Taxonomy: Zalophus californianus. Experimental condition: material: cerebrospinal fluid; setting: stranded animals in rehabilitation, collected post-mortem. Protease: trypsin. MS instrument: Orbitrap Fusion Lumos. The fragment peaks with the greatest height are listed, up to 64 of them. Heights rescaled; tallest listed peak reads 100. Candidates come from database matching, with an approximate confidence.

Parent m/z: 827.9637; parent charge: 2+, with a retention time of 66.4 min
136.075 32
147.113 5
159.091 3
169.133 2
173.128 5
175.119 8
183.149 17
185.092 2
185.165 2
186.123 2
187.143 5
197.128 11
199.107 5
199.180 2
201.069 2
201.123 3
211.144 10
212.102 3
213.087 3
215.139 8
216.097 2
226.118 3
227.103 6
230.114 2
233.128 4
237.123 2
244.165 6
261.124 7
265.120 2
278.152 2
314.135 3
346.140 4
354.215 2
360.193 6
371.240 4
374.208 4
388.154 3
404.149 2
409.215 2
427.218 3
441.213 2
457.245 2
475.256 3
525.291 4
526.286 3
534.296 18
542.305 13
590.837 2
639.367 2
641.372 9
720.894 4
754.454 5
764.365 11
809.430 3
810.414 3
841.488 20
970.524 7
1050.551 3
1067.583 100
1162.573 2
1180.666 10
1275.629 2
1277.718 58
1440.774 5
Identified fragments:
Imm-Y	136.08
SL-28 internal	173.13
y1	175.12
PL-28 internal	183.15
a2	187.14
b2-18	197.13
PE-28 internal	199.11
SL internal	201.12
PL internal	211.14
NP internal	212.10
b2	215.14
PE internal	227.10
YP-28 internal	233.13
TY-28 internal	237.12
YP internal	261.12
TY internal	265.12
PES internal	314.14
y3-17	354.22
b3-18	360.19
y3	371.24
YPL internal	374.21
LPES internal	427.22
b4-18	457.25
b4	475.26
y10-18^2	525.29
PESLV internal	526.29
y10^2	534.30
y5	542.31
y11^2	590.84
y12^2	639.37
y6	641.37
y13^2	720.89
y7	754.45
y8	841.49
y9	970.52
y10-17	1050.55
y10	1067.58
y11	1180.67
y12	1277.72
y13	1440.77
Sequence: ITYPLPESLVGNPVR, 99%
Modified residues: none; Molecular formula: C76H123N19O22; Calculated monoisotopic mass: 1653.9090 Da; Matched intensity: 86%; Bond coverage: 11 of 14; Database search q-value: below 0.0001; Protein match: Reelin (RELN, A0A6J2BIX4); Position in protein: 2819-2833; Order taken from the database: I1-T2, G11-N12, P13-V14